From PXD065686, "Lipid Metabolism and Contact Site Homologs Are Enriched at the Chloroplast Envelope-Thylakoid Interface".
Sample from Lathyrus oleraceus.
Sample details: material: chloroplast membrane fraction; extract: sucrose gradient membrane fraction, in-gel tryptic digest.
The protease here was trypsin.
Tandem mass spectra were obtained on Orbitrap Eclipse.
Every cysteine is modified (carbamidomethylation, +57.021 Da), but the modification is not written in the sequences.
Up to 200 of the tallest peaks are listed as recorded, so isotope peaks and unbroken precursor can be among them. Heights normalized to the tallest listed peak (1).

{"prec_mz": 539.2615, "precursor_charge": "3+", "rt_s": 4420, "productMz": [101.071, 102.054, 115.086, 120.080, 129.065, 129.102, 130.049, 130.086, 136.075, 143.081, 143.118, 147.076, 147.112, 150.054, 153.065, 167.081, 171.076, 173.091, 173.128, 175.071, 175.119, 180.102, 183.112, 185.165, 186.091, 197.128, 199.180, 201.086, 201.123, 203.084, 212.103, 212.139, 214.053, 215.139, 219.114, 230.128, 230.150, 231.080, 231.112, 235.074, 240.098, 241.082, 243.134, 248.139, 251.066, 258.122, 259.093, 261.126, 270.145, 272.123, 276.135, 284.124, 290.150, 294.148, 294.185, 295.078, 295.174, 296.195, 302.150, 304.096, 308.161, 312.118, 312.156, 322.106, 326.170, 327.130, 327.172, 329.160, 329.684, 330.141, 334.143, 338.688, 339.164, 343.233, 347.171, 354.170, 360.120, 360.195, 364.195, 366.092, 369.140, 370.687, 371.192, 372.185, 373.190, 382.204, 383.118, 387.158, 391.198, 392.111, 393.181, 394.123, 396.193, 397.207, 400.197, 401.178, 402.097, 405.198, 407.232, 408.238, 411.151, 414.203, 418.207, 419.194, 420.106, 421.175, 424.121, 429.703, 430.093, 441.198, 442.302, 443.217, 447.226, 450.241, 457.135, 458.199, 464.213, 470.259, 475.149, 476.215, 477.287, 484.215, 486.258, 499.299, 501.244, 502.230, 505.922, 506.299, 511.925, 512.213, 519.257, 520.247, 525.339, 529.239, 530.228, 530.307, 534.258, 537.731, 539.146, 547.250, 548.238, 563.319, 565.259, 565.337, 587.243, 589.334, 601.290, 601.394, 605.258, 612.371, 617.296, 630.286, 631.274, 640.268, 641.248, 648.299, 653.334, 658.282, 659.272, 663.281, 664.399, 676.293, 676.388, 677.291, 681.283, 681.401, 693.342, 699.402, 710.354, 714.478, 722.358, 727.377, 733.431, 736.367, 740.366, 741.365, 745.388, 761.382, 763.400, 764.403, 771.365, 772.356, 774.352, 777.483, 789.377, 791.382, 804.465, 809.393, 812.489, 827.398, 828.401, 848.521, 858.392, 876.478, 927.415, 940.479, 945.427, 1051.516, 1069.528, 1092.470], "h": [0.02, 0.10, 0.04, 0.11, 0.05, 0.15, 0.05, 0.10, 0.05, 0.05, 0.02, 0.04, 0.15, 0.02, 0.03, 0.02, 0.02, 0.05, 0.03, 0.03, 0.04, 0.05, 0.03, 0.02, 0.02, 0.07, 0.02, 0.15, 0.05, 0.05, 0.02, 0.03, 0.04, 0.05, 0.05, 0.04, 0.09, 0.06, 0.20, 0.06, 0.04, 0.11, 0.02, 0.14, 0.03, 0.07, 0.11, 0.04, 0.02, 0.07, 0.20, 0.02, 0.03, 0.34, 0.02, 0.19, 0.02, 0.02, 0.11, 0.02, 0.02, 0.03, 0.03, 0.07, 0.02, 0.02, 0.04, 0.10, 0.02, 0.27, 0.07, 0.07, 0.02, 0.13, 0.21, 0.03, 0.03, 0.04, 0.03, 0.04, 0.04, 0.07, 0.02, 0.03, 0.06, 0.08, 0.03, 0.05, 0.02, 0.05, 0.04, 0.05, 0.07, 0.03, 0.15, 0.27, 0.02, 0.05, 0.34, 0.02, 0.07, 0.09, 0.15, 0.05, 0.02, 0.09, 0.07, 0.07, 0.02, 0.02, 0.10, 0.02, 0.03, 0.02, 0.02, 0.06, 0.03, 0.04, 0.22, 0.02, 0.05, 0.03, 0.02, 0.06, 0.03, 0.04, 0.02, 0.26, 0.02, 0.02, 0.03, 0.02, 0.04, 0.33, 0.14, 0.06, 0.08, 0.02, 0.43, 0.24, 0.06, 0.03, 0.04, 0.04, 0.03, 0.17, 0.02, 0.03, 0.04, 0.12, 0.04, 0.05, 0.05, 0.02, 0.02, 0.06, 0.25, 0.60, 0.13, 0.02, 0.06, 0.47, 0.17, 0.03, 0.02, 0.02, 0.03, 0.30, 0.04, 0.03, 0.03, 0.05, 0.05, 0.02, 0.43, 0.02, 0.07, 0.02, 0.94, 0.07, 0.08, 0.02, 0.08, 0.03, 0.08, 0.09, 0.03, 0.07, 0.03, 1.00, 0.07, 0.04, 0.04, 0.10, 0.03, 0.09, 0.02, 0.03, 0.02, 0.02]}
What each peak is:
147.11,y1
294.15,y2
407.23,y3
506.30,y4
653.33,y5
327.17,y5^2
740.37,y6
370.69,y6^2
827.40,y7
414.20,y7^2
940.48,y8
1069.53,y9
276.14,b2
347.17,b3
418.21,b4
547.25,b5
676.29,b6
789.38,b7
129.10,y1-H2O
130.09,y1-NH3
230.15,y2-CH4SO
343.23,y3-CH4SO
442.30,y4-CH4SO
589.33,y5-CH4SO
295.17,y5-CH4SO^2
722.36,y6-H2O
338.69,y6-CH4SO^2
763.40,y7-CH4SO
809.39,y7-H2O
382.20,y7-CH4SO^2
405.20,y7-H2O^2
1051.52,y9-H2O
258.12,b2-H2O
329.16,b3-H2O
330.14,b3-NH3
400.20,b4-H2O
401.18,b4-NH3
529.24,b5-H2O
530.23,b5-NH3
658.28,b6-H2O
659.27,b6-NH3
771.37,b7-H2O
772.36,b7-NH3
858.39,b8-H2O
945.43,b9-H2O
1092.47,b10-H2O
101.07,a1
248.14,a2
519.26,a5
648.30,a6
761.38,a7
115.09,int(AA-CO)
143.08,int(AA)
147.08,int(SS-CO)
173.09,int(AE-CO)
173.13,int(IS-CO)
175.07,int(SS)
183.11,int(IS-H2O)
201.09,int(AE)
201.12,int(IS)
215.14,int(EI-CO)
219.11,int(FA)
235.07,int(SM[+15.9949])
241.08,int(EE-H2O)
243.13,int(EI)
259.09,int(EE)
261.13,int(LM[+15.9949])
272.12,int(AAE)
290.15,int(FAA)
304.10,int(SSM[+15.9949]-H2O)
322.11,int(SSM[+15.9949])
334.14,int(SM[+15.9949]V)
360.20,int(M[+15.9949]VL)
419.19,int(FAAE)
421.18,int(SSM[+15.9949]V)
447.23,int(SM[+15.9949]VL)
102.05,E immonium
120.08,F immonium
371.19,y6^2 M+1
408.24,y3 M+1
677.29,b6 M+1
741.37,y6 M+1
764.40,y7-CH4SO M+1
828.40,y7 M+1
Suggested sequence: QFAAEEISSM[+15.9949]VLM[+15.9949]K [0.99]
Modifications: oxidation on M10 and oxidation on M13; Precursor error: -0.4 ppm; Explained intensity: 65%; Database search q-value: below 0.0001; Stretches of unproven order: Q1-F2